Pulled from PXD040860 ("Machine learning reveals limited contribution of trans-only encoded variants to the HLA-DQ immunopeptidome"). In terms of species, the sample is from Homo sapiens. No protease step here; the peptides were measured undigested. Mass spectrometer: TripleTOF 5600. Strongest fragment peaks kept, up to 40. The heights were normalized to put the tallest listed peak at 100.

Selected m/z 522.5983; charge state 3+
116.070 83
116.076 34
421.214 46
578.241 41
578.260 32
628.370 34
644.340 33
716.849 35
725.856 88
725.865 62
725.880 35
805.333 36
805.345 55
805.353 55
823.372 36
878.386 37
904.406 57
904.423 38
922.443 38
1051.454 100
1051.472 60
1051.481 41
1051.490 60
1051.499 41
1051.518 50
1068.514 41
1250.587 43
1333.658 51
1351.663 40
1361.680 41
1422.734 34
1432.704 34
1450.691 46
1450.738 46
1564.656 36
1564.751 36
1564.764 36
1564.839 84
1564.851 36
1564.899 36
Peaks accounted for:
y1 +P: 116.070
y6: 644.340
b5: 578.260
b8 +GST: 823.372
b9 +V: 922.443
b10 +E: 1051.472
b14: 1450.738
b14(2+): 725.865
b8-18: 805.345
b9-18: 904.423
b13-18: 1361.680
b14-18: 1432.704
b14-18(2+): 716.849
a14: 1422.734
Sequence: (pyro)-QVTHEGSTVEKTVAP
Match probability: 0.90
PTMs: cyclisation to pyroglutamate on the N-terminus
Chemical formula: C67H108N18O25
Error: -0.1 ppm
Explained intensity: 34%
Bonds covered: 5 of 14
Neutral mass: 1564.773 Da